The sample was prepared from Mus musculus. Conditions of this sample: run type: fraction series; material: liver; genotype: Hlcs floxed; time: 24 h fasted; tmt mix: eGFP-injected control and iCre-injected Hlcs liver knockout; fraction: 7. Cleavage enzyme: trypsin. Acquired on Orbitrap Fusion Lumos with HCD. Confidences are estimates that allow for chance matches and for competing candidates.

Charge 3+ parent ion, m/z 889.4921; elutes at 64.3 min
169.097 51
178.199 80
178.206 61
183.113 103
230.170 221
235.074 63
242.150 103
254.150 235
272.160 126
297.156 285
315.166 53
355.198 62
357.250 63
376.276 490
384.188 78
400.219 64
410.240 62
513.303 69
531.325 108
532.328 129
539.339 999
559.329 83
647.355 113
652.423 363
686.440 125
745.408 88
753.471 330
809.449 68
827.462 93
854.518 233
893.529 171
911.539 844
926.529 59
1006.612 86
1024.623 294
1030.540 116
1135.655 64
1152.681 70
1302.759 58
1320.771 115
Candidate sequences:
  ISALQSAGVVVSM(+15.99)SPAQLGTTIYK(+229.16) - firm
PTMs: oxidation on M13 and a TMT 6/10/11-plex tag on K24 | Chemical formula: C115[13C]4H201N28[15N]O37S | Monoisotopic mass: 2665.4563 Da | Precursor error: -0.7 ppm | Cleavages seen: 13 of 23 | Protein: Succinate--CoA ligase [ADP/GDP-forming] subunit alpha, mitochondrial (Suclg1, Q9WUM5) | Protein's organism: Mus musculus
What each peak is:
539.339	y2
911.539	y6
376.276	y1
652.423	y3
753.471	y4
1024.623	y7
297.156	internal PAQ
254.150	b3-H2O
854.518	y5
230.170	intact tag
893.529	y6-H2O
272.160	b3
1320.771	y10
183.113	b2-H2O
242.150	internal LQ
827.462	b9
1006.612	y7-H2O
384.188	internal SPAQ
1152.681	y8
513.303	b5
809.449	b9-H2O
400.219	internal SALQ
1135.655	y8-NH3
235.074	internal SM(+15.99)
410.240	internal PAQL
926.529	b10
1302.759	y10-H2O
315.166	internal SAGV
169.097	internal PA